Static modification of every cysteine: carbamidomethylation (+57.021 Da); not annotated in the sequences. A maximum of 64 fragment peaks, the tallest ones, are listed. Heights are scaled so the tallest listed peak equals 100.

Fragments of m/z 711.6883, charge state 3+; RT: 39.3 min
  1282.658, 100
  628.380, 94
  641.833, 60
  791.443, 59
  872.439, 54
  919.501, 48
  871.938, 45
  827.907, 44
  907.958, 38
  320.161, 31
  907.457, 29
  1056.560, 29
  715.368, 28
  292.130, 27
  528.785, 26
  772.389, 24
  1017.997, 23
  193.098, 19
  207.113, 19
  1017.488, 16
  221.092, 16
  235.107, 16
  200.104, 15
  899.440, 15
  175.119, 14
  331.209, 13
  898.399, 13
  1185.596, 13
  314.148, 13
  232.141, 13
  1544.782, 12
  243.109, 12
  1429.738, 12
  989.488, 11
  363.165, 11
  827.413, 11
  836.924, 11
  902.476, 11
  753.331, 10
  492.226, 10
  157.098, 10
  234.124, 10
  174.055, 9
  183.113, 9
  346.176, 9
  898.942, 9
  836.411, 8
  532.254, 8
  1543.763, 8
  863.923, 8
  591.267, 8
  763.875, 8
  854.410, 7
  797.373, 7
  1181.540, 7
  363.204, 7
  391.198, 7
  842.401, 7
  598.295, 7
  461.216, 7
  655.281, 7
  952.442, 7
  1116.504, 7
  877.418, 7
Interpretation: VGYAAQNFPEHQYPSIVGR
Confidence: confident
Formula: C97H141N27O28
Bonds covered: 16 of 18
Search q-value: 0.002
Protein: Chromosome 2, complete genome (FG04485.1, I1RKR9)
Protein's organism: Gibberella zeae
Precursor neutral mass: 2132.043 Da
Order not fixed by the main ion series: P14-I16
Assigned peaks:
m/z 175.119: y1
m/z 232.141: y2
m/z 331.209: y3
m/z 628.380: y6
m/z 791.443: y7
m/z 919.501: y8
m/z 1056.560: y9
m/z 528.785: y9++
m/z 1185.596: y10
m/z 1282.658: y11
m/z 641.833: y11++
m/z 1429.738: y12
m/z 715.368: y12++
m/z 1543.763: y13
m/z 772.389: y13++
m/z 836.411: y14++
m/z 871.938: y15++
m/z 907.457: y16++
m/z 1017.488: y18++
m/z 157.098: b2
m/z 320.161: b3
m/z 391.198: b4
m/z 902.476: y8-NH3
m/z 763.875: y13-NH3++
m/z 827.413: y14-H2O++
m/z 827.907: y14-NH3++
m/z 898.942: y16-NH3++
m/z 363.204: a4
m/z 193.098: int. GY-CO
m/z 200.104: int. AQ
m/z 207.113: int. YA-CO
m/z 221.092: int. GY
m/z 235.107: int. YA
m/z 243.109: int. QN
m/z 292.130: int. QY
m/z 314.148: int. AQN
m/z 363.165: int. GYAA
m/z 461.216: int. AQNF
m/z 655.281: int. PEHQY
m/z 872.439: y15++ M+1
m/z 899.440: y16-NH3++ M+1
m/z 907.958: y16++ M+1
m/z 1017.997: y18++ M+1

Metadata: Material from Fusarium graminearum was analysed. Enzymatic digestion was performed using trypsin. Instrument: Q Exactive.